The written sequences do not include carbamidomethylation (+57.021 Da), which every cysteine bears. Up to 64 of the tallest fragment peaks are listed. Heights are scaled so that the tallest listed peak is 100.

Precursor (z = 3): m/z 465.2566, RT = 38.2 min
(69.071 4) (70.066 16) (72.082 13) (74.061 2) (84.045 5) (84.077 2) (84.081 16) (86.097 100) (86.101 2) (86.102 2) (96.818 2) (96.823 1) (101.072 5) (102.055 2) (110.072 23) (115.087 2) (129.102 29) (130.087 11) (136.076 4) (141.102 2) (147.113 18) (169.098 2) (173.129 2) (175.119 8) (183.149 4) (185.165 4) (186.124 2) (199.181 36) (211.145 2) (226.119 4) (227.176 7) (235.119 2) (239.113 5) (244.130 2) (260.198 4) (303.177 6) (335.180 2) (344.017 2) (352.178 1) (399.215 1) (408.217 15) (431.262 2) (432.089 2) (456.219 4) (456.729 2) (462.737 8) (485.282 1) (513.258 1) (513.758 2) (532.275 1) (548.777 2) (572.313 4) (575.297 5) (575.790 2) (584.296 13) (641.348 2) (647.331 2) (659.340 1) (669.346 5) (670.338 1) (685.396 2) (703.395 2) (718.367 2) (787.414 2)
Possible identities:
- IIAATHQNLEQR: firm
Bond coverage: 8 of 11; Protein's organism: Escherichia coli; Observed mass: 1392.748 Da
Labelled peaks:
74.061: imm T
84.045: imm E-H2O
86.097: imm L/I
101.072: imm Q
102.055: imm E
110.072: imm H
175.119: y1+
199.181: a2+
226.119: internal-AAT-H2O
227.176: b2+
239.113: internal-TH
244.130: internal-AAT
303.177: y2+
462.737: y7++
513.258: y8++
548.777: y9++
575.297: y10-H2O++
575.790: y10-NH3++
584.296: y10++
659.340: y5+
787.414: y6+

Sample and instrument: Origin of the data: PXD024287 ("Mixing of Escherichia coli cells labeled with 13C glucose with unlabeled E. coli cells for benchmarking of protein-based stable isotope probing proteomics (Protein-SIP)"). Organism(s): Escherichia coli. Recorded for this sample: strain: K-12; material: cell pellet; medium: M9 minimal medium with glucose. Cleavage enzyme: trypsin. Which instrument and fragmentation? Q Exactive Plus and HCD.